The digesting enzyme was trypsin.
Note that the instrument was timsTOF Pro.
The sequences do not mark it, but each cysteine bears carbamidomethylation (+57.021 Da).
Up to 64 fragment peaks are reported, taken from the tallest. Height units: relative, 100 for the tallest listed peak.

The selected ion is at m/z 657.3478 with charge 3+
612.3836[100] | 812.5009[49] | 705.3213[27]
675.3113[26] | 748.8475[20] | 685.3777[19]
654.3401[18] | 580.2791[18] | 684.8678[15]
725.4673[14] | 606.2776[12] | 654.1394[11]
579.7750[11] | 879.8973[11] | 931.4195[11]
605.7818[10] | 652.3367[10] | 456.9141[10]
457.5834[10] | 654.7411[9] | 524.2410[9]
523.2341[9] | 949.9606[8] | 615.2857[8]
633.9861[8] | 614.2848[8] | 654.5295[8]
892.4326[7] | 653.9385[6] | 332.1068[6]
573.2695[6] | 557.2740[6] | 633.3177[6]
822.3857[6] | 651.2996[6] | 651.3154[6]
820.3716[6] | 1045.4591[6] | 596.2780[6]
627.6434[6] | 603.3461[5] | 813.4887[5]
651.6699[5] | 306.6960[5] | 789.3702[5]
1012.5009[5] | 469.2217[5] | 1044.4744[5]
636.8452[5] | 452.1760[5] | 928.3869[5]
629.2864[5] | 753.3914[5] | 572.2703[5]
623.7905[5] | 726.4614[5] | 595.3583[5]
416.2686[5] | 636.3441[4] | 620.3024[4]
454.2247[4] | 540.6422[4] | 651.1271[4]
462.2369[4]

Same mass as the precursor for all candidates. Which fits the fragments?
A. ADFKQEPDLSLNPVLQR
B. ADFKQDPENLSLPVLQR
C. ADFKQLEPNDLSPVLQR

The peptide is ADFKQDPENLSLPVLQR (B). b and y ions matched: 5 for A, 10 for B and 6 for C.

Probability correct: 99%
Ion assignments: [(612.38, "y5"), (812.50, "y7"), (705.32, "b6"), (725.47, "y6"), (579.78, "b10²⁺"), (931.42, "b8"), (523.23, "b9²⁺"), (614.28, "b11-H2O²⁺"), (573.27, "b5-NH3"), (1045.46, "b9"), (651.67, "p-NH3³⁺"), (306.70, "y5²⁺"), (595.36, "y5-NH3"), (462.24, "b4")]